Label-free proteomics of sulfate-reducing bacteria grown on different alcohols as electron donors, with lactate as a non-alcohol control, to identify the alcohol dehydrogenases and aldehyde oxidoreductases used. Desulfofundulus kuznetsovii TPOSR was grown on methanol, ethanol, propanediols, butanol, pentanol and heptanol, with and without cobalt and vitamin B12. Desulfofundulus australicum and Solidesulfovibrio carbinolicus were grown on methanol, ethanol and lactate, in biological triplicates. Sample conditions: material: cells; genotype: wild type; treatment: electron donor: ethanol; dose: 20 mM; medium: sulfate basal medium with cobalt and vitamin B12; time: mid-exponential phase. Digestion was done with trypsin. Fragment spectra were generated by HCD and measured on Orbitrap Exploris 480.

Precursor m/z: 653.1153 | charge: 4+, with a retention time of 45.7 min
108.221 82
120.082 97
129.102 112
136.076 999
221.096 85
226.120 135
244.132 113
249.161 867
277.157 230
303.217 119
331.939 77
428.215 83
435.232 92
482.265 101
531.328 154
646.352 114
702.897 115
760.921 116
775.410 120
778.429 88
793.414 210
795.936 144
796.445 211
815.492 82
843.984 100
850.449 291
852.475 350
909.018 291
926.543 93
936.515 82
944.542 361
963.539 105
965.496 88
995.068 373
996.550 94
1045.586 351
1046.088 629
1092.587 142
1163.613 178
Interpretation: LYGSVTTAIIADKLAELGFDIDRK
Match confidence: 99%
Runners-up: none in contention
Precursor error: +8.0 ppm | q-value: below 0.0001 | Observed mass: 2608.432 Da
Ions assigned:
imm. Y 136.076
a2 249.161
y19(2+) iso1 1046.088
y18(2+) 995.068
y17(2+) 944.542
y19(2+) 1045.586
y15(2+) 852.475
y7 850.449
b18(2+) 909.018
b2 277.157
b8 793.414
y10 1163.613
y4 531.328
y14(2+) 795.936
y9 1092.587
b8-H2O 775.410
y2 303.217
y12(2+) 702.897
y5 646.352
int DK 244.132
y1-H2O 129.102
y8 963.539
y8(2+) 482.265
imm. F 120.082
y22(3+) 778.429
int YG 221.096